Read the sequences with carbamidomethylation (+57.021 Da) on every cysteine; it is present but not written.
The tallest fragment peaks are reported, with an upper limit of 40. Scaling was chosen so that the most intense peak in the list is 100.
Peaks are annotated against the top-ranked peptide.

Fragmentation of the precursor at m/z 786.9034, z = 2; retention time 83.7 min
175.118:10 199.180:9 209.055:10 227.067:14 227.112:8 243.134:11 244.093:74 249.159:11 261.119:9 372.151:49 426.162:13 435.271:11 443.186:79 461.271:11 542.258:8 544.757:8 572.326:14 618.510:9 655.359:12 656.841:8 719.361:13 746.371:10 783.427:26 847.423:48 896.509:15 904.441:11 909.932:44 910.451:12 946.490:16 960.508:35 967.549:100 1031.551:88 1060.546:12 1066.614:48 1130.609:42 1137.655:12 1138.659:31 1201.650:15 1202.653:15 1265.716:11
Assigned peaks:
* 175.118 = y1 +R
* 435.271 = y3 +FL
* 572.326 = y4 +H
* 719.361 = y5 +M(ox)
* 847.423 = y6 +Q
* 960.508 = y7 +I
* 1031.551 = y8 +A
* 1130.609 = y9 +V
* 1201.650 = y10 +A
* 244.093 = b2 +DQ
* 372.151 = b3 +Q
* 443.186 = b4 +A
* 542.258 = b5 +V
* 783.427 = y6-64
* 896.509 = y7-64
* 967.549 = y8-64
* 1066.614 = y9-64
* 1137.655 = y10-64
* 1265.716 = y11-64
* 656.841 = y11-17^2
* 227.067 = b2-17
* 426.162 = b4-17
* 1202.653 = y10 M+1
Hits:
#1 DQQAVAIQM(ox)HFLR - very high
Formula: C68H109N21O20S
Calculated monoisotopic mass: 1571.7878 Da
Error: +2.8 ppm
Intensity explained: 76%
Bond coverage: 10 of 12
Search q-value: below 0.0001
From protein: Chalcone isomerase domain-containing protein (B9G79_10220, A0A1Z3N904)
Residues: 96-108
Organism: Bdellovibrio bacteriovorus
Precursor neutral mass: 1571.792 Da
Stretches of unproven order: D1-Q2, F11-L12

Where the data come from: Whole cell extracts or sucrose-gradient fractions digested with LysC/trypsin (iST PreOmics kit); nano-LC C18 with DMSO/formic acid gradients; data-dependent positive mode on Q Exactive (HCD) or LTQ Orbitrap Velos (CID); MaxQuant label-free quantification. Proteins were digested with trypsin. The method of fragmentation was HCD.